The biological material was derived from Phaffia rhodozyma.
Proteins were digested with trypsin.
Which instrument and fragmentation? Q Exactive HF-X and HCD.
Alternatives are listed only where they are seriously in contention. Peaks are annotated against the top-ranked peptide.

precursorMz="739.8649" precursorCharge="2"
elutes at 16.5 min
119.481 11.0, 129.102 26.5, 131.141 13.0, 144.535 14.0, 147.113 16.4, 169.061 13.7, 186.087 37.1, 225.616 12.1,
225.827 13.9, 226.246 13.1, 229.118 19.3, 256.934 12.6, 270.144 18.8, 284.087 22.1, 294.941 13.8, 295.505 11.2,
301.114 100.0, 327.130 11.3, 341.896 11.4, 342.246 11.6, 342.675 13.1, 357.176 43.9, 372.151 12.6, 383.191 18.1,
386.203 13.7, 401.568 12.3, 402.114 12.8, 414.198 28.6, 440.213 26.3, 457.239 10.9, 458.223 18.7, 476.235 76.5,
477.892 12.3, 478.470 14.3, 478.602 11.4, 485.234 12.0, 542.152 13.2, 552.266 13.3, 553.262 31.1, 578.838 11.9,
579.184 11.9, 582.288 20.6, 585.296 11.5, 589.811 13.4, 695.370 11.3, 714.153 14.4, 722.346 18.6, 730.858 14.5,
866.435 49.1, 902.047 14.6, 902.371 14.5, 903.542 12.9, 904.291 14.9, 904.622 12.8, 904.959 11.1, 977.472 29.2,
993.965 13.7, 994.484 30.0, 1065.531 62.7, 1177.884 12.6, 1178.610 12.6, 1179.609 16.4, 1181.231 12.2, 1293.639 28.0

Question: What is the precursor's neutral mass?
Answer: Multiplying (m/z − 1.00728) by 2 gives a neutral mass of 1477.715 Da.

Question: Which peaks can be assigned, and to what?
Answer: y1 = 147.113; y5 = 695.370; y7 = 866.435; y8 = 994.484; y9 = 1065.531; y10 = 1178.610; y10 2+ = 589.811; y11 = 1293.639; b2 = 186.087; b3 = 301.114; b4 = 414.198; b5 = 485.234; y1-H2O = 129.102; y8-NH3 = 977.472; b2-NH3 = 169.061; b3-NH3 = 284.087; a4 = 386.203; a5 = 457.239; precursor-H2O 2+ = 730.858; QDL internal = 357.176; NEQ internal = 372.151; y10 isotope = 1179.609

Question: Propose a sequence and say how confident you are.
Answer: GQDLAQGNEQYKK (0.99)

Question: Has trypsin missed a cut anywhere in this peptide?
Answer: 1, located after K12.

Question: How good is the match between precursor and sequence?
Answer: Error in ppm: -0.6 (calculated m/z 739.8653).